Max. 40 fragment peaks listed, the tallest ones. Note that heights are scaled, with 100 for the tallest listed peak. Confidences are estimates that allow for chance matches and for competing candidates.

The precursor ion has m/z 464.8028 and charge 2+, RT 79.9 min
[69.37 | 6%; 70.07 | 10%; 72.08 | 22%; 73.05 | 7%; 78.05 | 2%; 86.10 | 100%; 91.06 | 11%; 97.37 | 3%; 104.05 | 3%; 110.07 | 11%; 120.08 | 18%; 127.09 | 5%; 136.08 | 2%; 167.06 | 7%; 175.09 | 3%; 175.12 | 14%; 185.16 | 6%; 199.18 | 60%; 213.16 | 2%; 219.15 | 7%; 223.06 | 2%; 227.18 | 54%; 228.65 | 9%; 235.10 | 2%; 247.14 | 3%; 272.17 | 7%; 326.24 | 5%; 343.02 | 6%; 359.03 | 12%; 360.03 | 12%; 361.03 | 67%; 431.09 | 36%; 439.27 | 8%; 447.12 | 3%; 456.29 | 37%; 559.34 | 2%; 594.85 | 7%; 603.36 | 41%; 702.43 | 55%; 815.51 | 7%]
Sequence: LLVFPLAR
How sure: 99%
Modified residues: none
Elemental formula: C46H77N11O9
Calculated monoisotopic mass: 927.5906 Da
Mass error: +0.5 ppm
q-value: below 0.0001
From protein: Membrane protein insertase YidC (yidC, A1B0E4)
Residues: 413-420
Measured neutral mass: 927.591 Da
Matched peaks: 70.07: immonium P | 72.08: immonium V | 86.10: immonium L/I | 120.08: immonium F | 175.12: y(1) | 185.16: internal-LV-CO | 199.18: a(2) | 213.16: internal-LV | 219.15: internal-VF-CO | 227.18: b(2) | 228.65: y(4)++ | 247.14: internal-VF | 326.24: b(3) | 439.27: y(4)-NH3 | 456.29: y(4) | 603.36: y(5) | 702.43: y(6) | 815.51: y(7)

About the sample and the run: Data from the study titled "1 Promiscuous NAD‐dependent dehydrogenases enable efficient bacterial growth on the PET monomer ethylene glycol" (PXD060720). organism=Paracoccus denitrificans SD1. Conditions of this sample: material: cells. The protease used was trypsin. The fragmentation method was HCD, and the measurements were made on Orbitrap Exploris 480.